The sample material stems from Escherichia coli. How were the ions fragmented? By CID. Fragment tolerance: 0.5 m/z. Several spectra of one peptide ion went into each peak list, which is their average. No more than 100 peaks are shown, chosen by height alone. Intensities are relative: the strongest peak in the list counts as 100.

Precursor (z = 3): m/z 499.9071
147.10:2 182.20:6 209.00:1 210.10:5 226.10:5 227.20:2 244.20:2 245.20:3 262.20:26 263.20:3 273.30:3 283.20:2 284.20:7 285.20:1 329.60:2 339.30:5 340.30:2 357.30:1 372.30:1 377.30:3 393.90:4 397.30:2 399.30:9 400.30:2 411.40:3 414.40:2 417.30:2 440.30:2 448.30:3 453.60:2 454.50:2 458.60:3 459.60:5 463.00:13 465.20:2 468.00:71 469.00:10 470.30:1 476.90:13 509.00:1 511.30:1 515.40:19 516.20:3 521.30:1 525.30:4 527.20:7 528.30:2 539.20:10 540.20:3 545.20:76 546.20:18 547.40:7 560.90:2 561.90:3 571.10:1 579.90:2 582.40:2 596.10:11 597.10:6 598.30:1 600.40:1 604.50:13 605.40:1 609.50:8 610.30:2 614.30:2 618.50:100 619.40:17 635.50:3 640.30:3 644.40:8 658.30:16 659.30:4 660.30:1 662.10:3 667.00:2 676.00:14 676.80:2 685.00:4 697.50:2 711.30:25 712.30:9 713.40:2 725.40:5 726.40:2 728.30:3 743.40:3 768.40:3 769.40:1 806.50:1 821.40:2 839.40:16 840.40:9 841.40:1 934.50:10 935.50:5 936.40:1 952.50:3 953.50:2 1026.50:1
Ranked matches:
1. Q(pyro)VEEAGDKLPADDK [very strong, 99%]
Modifications: cyclisation to pyroglutamate on Q1
Monoisotopic mass: 1496.6995 Da
Matched intensity: 42%
From protein: Chaperone protein DnaK (dnaK, P0A6Y8)
Location: 549-562
Order not shown by the fragments: A5-D7, D13-K14
Fragment matches:
mz,ion
618.50,b12²⁺
545.20,y5
262.20,y2
515.40,y10²⁺
546.20,y5 isotope
658.30,y6
463.00,y13³⁺
644.40,y12²⁺
527.20,y5-H2O
659.30,y6 isotope
393.90,y7²⁺
448.30,y4
640.30,y6-H2O
768.40,y7-H2O
377.30,y3
244.20,y2-H2O
528.30,y5-H2O isotope
769.40,y7-H2O isotope